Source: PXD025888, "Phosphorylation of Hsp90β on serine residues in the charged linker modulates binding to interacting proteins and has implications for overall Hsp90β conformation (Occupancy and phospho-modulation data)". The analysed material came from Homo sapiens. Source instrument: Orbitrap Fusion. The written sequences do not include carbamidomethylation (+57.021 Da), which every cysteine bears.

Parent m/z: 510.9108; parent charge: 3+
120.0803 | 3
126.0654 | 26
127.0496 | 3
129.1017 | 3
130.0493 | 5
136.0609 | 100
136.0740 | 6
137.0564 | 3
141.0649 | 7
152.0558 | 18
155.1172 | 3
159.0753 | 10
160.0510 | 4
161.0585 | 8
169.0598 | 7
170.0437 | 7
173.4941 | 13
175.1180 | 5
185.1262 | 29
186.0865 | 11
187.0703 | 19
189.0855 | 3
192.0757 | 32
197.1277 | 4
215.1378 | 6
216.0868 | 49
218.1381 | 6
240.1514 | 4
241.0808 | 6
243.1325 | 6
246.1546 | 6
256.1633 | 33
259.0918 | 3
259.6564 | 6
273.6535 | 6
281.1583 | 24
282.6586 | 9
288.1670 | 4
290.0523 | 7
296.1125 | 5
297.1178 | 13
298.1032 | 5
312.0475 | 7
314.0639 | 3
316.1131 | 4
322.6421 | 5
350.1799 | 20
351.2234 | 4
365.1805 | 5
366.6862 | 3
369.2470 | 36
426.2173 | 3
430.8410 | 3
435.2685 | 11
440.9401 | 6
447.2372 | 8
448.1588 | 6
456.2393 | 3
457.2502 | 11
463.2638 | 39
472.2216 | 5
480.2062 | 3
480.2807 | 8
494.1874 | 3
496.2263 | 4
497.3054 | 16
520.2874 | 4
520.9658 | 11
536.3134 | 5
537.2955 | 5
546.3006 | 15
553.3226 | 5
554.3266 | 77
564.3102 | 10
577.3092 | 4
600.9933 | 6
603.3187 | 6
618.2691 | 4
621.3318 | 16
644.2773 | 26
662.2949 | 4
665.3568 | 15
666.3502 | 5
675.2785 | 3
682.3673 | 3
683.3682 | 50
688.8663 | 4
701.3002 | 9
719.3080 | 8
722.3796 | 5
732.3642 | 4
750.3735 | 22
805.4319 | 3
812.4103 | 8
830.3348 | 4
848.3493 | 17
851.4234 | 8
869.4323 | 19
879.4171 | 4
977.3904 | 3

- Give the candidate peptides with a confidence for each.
  * R(+10.01)NS(+79.97)LTGEEGQLAR(+10.01) (prob. 0.99)

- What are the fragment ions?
  141.0649 -> internal TG-H2O, 159.0753 -> internal TG, 169.0598 -> internal GE-H2O, 185.1262 -> y(1), 186.0865 -> internal GQ, 187.0703 -> internal GE, 197.1277 -> internal LT-H2O, 215.1378 -> internal LT, 241.0808 -> internal EE-H2O, 256.1633 -> y(2), 259.0918 -> internal EE, 281.1583 -> b(2), 282.6586 -> b(5)-H3PO4 2+, 298.1032 -> internal GEE-H2O, 316.1131 -> internal GEE, 322.6421 -> b(5)-H2O 2+, 350.1799 -> b(3)-H3PO4, 369.2470 -> y(3), 426.2173 -> y(8)-H2O 2+, 448.1588 -> b(3), 463.2638 -> b(4)-H3PO4, 480.2807 -> y(4)-NH3, 497.3054 -> y(4), 537.2955 -> y(5)-NH3, 554.3266 -> y(5), 564.3102 -> b(5)-H3PO4, 621.3318 -> b(6)-H3PO4, 644.2773 -> b(5)-H2O, 665.3568 -> y(6)-H2O, 666.3502 -> y(6)-H2O isotope, 683.3682 -> y(6), 701.3002 -> b(6)-H2O, 719.3080 -> b(6), 750.3735 -> b(7)-H3PO4, 812.4103 -> y(7), 830.3348 -> b(7)-H2O, 848.3493 -> b(7), 851.4234 -> y(8)-H2O, 869.4323 -> y(8), 879.4171 -> b(8)-H3PO4, 977.3904 -> b(8)

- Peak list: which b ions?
  b2, b3, b6, b7 and b8.

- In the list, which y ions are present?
  y1, y2, y3, y4, y5, y6, y7 and y8.

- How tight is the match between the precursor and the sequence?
  That is an error of +0.2 ppm, since the calculated m/z is 510.9107.